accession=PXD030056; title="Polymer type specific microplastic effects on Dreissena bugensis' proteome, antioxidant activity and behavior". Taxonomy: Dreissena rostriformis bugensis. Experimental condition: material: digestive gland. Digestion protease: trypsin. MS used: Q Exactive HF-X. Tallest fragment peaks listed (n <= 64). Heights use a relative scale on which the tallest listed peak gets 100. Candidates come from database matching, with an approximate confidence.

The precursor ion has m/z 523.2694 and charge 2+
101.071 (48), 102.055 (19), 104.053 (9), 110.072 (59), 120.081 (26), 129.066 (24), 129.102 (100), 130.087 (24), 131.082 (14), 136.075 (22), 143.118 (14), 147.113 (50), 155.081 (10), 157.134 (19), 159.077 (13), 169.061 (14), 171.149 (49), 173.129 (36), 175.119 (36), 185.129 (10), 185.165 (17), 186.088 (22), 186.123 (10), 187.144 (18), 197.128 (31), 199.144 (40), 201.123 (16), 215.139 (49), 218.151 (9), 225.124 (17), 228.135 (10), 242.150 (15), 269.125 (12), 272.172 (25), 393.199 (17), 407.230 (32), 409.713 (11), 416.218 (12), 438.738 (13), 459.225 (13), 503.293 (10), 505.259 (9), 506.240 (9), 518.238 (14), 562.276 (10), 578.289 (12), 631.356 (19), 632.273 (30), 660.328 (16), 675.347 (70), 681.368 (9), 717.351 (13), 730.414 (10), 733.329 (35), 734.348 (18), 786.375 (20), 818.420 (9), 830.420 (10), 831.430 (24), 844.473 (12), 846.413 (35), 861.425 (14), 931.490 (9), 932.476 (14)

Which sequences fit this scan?
- LAGLEHYSR, 0.90

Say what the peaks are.
102.055 -> immonium E, 110.072 -> immonium H, 136.075 -> immonium Y, 157.134 -> a2, 175.119 -> y1, 185.129 -> b2, 242.150 -> b3, 562.276 -> y4, 861.425 -> y7

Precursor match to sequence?
Calculation gives m/z 523.2749, hence an error of -10.5 ppm.

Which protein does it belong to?
Synembryn-A (DPMN_000684, A0A9D4MJH0, Dreissena polymorpha), residues 94 to 102.

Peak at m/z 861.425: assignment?
mz=861.425; ion=y7; description=the last 7 residues (GLEHYSR), charge 1+